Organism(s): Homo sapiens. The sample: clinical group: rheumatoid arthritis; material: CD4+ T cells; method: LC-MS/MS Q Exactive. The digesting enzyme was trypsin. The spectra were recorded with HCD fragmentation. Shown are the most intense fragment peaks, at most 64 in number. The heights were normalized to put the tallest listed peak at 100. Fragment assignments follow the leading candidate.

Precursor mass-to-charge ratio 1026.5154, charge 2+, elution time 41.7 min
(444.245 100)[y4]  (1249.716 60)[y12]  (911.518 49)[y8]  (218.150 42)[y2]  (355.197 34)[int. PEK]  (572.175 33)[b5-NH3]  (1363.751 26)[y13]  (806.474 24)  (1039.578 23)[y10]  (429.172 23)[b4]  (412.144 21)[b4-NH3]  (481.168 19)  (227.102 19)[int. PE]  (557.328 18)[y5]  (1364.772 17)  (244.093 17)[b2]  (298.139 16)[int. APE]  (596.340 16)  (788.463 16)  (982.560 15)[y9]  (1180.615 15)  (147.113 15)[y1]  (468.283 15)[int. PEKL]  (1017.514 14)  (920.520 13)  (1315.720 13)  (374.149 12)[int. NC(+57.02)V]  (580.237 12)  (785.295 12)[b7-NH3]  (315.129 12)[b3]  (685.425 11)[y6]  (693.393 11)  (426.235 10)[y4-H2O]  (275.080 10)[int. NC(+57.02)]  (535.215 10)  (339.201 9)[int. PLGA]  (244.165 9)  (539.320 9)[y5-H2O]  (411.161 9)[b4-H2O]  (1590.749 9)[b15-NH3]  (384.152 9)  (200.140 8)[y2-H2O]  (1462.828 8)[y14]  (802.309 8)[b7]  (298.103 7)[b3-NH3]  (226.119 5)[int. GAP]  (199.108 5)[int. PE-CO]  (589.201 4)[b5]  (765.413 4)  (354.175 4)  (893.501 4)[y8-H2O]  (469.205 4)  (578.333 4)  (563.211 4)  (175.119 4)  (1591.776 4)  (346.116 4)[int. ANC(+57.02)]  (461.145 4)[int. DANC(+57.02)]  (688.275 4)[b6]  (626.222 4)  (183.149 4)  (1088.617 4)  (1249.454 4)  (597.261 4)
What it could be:
- QDANC(+57.02)VNPLGAPEKLPEAK selected as M+1, 90%
Organism: Homo sapiens; Neutral mass: 2051.016 Da (M+1 peak); Order not fixed by the main ion series: Q1-D2, P8-L9, P12-E13, P16-E17